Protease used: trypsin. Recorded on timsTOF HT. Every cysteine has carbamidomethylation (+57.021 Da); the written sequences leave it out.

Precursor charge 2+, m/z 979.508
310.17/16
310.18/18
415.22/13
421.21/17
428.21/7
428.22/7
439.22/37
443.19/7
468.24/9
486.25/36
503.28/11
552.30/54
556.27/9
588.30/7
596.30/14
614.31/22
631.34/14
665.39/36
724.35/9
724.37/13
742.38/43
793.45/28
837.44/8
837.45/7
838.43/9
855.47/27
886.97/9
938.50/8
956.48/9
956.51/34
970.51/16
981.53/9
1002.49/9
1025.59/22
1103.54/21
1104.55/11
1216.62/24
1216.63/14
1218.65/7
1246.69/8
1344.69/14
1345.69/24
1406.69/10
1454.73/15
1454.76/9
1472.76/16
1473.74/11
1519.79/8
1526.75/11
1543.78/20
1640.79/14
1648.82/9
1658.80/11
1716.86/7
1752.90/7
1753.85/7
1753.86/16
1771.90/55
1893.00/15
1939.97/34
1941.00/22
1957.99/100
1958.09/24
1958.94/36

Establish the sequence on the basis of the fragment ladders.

The precursor m/z of 979.508 at charge 2+ translates to a neutral mass of 1957.001 Da.

Series: y; read from: C-terminus; start: water plus a proton (19.018):
y2 310.18: +291.16 = possibly K + Y
y3 439.22: +129.04 = E
y4 552.30: +113.08 = L/I
y5 665.39: +113.09 = L/I
y6 793.45: +128.06 = Q
y7 956.51: +163.06 = Y
y8 1103.54: +147.03 = M(+15.99)
y9 1216.63: +113.09 = L/I
y10 1344.69: +128.06 = Q
y11 1472.76: +128.07 = Q
y12 1543.78: +71.02 = A
y13 1658.80: +115.02 = D
y14 1771.90: +113.10 = L/I
Remaining mass between the last y ion and MH+: 186.11 = possibly S + V

b-ion series, N-terminus onward, starting at 1.007 (a proton):
b ion 415.22: +414.21 = an unassigned stretch
b ion 486.25: +71.03 = A
b ion 614.31: +128.06 = Q
b ion 742.38: +128.07 = Q
b ion 855.47: +113.09 = L/I
b ion 1002.49: +147.02 = M(+15.99)
b ion 1406.69: +404.20 = an unassigned stretch
b ion 1519.79: +113.10 = L/I
b ion 1648.82: +129.03 = E
From the last b ion up to MH+ less water: 291.18 = possibly K + Y

These singly charged ions give only part of the sequence: [186.11]LDAQQLM[Oxidation]YQLLE[291.16]. Any L could be I.

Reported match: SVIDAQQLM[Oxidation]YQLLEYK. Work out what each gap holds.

186.11 = SV (calculated 186.100)
291.16 = YK (calculated 291.158)
The whole peptide comes to 1956.987 Da, against 1957.001 measured.

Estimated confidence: 0.99
Fragment matches:
310.18  y2
415.22  b4
421.21  y3-18
428.21  int. IDAQ
439.22  y3
443.19  int. DAQQ
468.24  b5-18
486.25  b5
552.30  y4
596.30  b6-18
614.31  b6
665.39  y5
724.37  b7-18
742.38  b7
793.45  y6
837.44  b8-18
838.43  b8-17
855.47  b8
938.50  y7-18
956.51  y7
970.51  precursor-18^2+
1002.49  b9
1103.54  y8
1216.63  y9
1344.69  y10
1406.69  b12
1454.73  y11-18
1472.76  y11
1519.79  b13
1526.75  y12-17
1543.78  y12
1640.79  y13-18
1648.82  b14
1658.80  y13
1753.86  y14-18
1771.90  y14
1957.99  precursor